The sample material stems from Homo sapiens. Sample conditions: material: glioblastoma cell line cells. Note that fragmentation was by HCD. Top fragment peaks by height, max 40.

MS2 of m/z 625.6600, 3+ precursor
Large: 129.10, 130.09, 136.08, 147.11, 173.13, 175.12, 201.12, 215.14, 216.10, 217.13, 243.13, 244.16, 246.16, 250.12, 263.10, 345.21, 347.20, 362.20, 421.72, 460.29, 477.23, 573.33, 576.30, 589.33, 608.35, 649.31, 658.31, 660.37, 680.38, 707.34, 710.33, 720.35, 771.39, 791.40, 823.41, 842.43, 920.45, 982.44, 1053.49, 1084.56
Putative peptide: (carb)-KTQEQLALEMAELTAR
Match confidence: firm
Next best: -
Modifications: carbamylation on the N-terminus
Chemical formula: C78H135N23O28S
Error: +0.8 ppm
Backbone bonds with an ion: 11 of 15
Order not shown by the fragments: K1-Q5
Annotated peaks:
m/z 175.12: y(1)
m/z 246.16: y(2)
m/z 347.20: y(3)
m/z 421.72: b(7)^2
m/z 460.29: y(4)
m/z 589.33: y(5)
m/z 658.31: b(5)
m/z 660.37: y(6)
m/z 771.39: b(6)
m/z 791.40: y(7)
m/z 842.43: b(7)
m/z 920.45: y(8)
m/z 1084.56: b(9)